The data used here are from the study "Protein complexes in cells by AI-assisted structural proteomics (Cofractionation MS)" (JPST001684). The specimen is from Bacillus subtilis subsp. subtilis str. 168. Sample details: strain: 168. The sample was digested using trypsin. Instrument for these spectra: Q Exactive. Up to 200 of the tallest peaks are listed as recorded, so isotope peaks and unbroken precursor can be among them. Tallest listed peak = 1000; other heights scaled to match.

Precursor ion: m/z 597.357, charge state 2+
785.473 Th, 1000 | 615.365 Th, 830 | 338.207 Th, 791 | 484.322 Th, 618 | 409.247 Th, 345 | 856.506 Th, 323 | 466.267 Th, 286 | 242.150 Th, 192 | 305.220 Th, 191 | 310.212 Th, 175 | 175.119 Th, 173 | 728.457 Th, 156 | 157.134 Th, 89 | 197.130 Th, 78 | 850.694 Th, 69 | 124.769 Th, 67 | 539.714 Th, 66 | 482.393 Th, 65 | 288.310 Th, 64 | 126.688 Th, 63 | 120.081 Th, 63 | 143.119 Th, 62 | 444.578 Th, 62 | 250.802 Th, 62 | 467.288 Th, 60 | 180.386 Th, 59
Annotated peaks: y1 at 175.12, a2 at 197.13, internal-LAG at 242.15, a3 at 310.21, b3 at 338.21, b4 at 409.25, b5 at 466.27, y4 at 484.32, y5 at 615.37, y6 at 728.46, y7 at 785.47, y8 at 856.51
Sequence: [Gln->pyro-Glu]-QILAGIMPVIR (confident)
Formula: C55H96N14O13S | Calculated monoisotopic mass: 1192.7002 Da | Bonds covered: 6 of 10 | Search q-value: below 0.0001 | Species: Bacillus subtilis | Order not shown by the fragments: Q1-L3, P8-I10